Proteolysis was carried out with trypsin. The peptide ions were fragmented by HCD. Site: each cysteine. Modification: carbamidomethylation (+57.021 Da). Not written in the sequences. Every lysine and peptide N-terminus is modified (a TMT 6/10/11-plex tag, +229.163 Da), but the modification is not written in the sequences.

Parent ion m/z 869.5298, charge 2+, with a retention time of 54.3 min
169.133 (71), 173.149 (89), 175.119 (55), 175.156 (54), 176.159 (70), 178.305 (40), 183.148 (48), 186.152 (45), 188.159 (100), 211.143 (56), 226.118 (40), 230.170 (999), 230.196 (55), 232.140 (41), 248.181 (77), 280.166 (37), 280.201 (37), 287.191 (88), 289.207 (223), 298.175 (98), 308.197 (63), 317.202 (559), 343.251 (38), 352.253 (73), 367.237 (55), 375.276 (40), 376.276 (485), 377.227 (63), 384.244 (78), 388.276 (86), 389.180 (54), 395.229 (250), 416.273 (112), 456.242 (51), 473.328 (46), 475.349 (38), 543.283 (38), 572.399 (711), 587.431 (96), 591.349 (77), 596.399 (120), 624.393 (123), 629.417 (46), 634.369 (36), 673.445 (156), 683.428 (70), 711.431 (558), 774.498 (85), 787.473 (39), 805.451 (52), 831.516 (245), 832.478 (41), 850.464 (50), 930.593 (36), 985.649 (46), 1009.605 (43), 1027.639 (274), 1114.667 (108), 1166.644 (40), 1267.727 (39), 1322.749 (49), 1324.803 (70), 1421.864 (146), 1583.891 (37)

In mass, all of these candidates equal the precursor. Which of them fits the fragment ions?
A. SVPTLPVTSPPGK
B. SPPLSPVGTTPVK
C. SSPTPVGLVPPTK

B
The b and y ion matches total 5 for A, 14 for B and 4 for C.

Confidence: 0.99
Fragment assignments:
376.276,y(1)
475.349,y(2)
572.399,y(3)
673.445,y(4)
774.498,y(5)
831.516,y(6)
930.593,y(7)
1027.639,y(8)
1114.667,y(9)
1324.803,y(11)
1421.864,y(12)
317.202,b(1)
624.393,b(4)
711.431,b(5)
289.207,a(1)
596.399,a(4)
683.428,a(5)
183.148,internal PL-CO
211.143,internal PL
280.166,internal PLS-H2O
298.175,internal PLS
308.197,internal PPL
395.229,internal PPLS
591.349,internal PPLSPV
230.170,tag ion